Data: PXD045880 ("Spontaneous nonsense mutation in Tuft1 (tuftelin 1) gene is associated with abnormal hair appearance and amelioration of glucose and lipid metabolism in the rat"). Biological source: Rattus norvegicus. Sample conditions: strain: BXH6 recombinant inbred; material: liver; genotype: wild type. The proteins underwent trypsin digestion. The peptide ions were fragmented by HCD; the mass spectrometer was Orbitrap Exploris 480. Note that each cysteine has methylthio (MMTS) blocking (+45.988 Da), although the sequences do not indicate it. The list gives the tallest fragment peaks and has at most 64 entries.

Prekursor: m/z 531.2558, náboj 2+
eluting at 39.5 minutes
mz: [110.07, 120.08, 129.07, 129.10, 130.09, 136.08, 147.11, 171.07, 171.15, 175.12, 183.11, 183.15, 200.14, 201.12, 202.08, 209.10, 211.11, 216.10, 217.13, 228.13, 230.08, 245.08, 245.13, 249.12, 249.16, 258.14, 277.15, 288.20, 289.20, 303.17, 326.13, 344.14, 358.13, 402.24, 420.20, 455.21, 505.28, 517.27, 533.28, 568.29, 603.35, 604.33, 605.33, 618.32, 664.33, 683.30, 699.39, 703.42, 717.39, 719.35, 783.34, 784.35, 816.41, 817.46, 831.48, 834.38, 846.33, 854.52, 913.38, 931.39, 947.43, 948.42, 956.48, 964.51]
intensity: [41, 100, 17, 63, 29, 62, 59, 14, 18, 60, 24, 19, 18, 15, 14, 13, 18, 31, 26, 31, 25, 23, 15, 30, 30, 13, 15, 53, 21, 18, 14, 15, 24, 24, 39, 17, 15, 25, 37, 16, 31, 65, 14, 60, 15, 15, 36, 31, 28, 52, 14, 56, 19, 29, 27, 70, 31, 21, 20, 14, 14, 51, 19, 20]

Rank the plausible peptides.
LNDDAIMNR 99%

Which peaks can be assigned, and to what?
175.12: y1
200.14: a2
211.11: b2-NH3
228.13: b2
326.13: b3-NH3
420.20: y3
533.28: y4
604.33: y5
719.35: y6
834.38: y7
931.39: y8-NH3
948.42: y8

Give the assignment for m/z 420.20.
m/z 420.20 is due to y3, that is, the last 3 residues (MNR), charge 1+.